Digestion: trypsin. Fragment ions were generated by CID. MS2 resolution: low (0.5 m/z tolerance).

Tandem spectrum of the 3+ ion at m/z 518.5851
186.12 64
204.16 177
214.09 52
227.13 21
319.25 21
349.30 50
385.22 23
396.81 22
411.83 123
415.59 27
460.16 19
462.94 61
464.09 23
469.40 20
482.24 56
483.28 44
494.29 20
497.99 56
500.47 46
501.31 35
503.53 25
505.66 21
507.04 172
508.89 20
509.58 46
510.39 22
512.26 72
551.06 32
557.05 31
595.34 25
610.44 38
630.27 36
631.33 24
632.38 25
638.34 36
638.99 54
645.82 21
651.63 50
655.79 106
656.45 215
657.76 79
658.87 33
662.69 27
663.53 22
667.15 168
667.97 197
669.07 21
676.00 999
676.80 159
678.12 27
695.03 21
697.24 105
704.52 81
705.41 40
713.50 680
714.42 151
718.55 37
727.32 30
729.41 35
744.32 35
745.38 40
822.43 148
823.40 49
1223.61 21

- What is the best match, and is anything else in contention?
  KDGAEENLSKYDGK 99%

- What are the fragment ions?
  y2 204.16
y3 319.25
y4 482.24
y5 610.44
y6 697.24
y8++ 462.94
y12++ 655.79
y13++ 713.50
b6 630.27
b7 744.32
b12++ 676.00
y2-H2O 186.12
b2-NH3 227.13
b13++ or y13-H2O++ 704.52

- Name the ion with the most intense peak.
  The ion at m/z 676.00 is b12++, corresponding to the first 12 residues (KDGAEENLSKYD), charge 2+.

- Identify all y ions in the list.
  y2, y3, y4, y5, y6, y8, y12 and y13.

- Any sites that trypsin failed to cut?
  2 skipped, after K1 and K10.

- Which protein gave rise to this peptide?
  Calnexin (A0A8W8L8I4), residues 133 to 146; the same sequence is also encoded elsewhere (other genes: 8).